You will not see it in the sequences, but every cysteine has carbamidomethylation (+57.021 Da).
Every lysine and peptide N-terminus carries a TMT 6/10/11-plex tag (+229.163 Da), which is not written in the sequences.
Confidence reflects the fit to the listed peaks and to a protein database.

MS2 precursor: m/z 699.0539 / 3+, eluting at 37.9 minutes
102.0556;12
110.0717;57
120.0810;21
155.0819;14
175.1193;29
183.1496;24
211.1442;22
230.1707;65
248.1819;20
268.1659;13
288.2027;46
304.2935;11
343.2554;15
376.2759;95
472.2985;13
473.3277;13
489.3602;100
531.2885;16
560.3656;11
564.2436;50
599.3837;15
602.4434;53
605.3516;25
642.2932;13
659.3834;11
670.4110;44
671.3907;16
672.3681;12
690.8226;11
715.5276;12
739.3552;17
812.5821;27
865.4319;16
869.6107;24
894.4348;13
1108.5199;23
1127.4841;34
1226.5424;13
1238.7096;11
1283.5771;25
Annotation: 102.0556 (imm(E)), 110.0717 (imm(H)), 155.0819 (internal GP), 183.1496 (internal PL-CO), 211.1442 (internal PL), 230.1707 (cleaved tag), 268.1659 (internal GPL), 376.2759 (y1), 489.3602 (y2), 564.2436 (b8++), 602.4434 (y3), 642.2932 (b10++), 690.8226 (b11++), 715.5276 (y4), 739.3552 (b4), 812.5821 (y5), 869.6107 (y6), 1127.4841 (b8), 1226.5424 (b9), 1238.7096 (y10-NH3), 1283.5771 (b10)
Peptide call: HNEETGDN[+0.9840]VGPLIIK, 95%
Modified residues: deamidation on N8
Formula: C86[13C]8H153N21[15N]2O30
Precursor mass error: +1.7 ppm
Cleavages seen: 8 of 14
Observed mass: 2094.140 Da

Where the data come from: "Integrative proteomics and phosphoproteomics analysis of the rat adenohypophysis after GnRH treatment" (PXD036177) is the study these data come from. Organism: Rattus norvegicus. The sample: material: adenohypophysis; multiplexed conditions: negative control and GnRH (gonadorelin) treated. The protease here was trypsin. Instrument: Q Exactive HF; fragmentation: HCD.